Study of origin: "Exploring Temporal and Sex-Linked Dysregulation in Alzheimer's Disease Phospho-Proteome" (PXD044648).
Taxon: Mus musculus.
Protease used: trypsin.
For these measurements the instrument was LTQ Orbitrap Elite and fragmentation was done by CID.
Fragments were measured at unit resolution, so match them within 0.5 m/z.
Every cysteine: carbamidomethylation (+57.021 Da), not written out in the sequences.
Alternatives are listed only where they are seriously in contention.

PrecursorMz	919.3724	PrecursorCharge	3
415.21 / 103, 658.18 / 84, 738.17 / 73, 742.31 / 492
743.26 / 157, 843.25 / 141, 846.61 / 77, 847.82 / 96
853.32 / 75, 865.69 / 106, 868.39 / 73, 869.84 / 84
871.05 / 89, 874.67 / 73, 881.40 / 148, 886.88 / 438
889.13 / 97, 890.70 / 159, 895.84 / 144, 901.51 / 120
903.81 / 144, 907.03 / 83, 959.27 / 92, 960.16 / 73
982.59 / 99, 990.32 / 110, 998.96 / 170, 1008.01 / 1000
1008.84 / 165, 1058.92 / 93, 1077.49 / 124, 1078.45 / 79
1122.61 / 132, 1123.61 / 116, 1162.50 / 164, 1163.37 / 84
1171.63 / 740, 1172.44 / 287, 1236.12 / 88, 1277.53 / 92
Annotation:
843.25	y7
990.32	y8 +F
1077.49	y9 +S
1277.53	y11 +SL
1008.01	y17++
1171.63	y20++ +PMV
415.21	b3 +DLW
742.31	b6 +PMV
658.18	y6-H3PO4
738.17	y6-H2O
998.96	y17-H2O++
1162.50	y20-H2O++
886.88	p-H3PO4+++
743.26	b6 isotope
1078.45	y9 isotope
Peptide call: DLWPMVS[+79.9663]PEDTQSLSFSEES[+79.9663]PSK - tentative, 55%; alternatively DLWPMVS[+79.9663]PEDTQSLSFSEESPS[+79.9663]K - doubtful, 15%; alternatively DLWPMVSPEDTQS[+79.9663]LSFSEES[+79.9663]PSK - doubtful, 10%
Too few site-determining ions to place the modification firmly.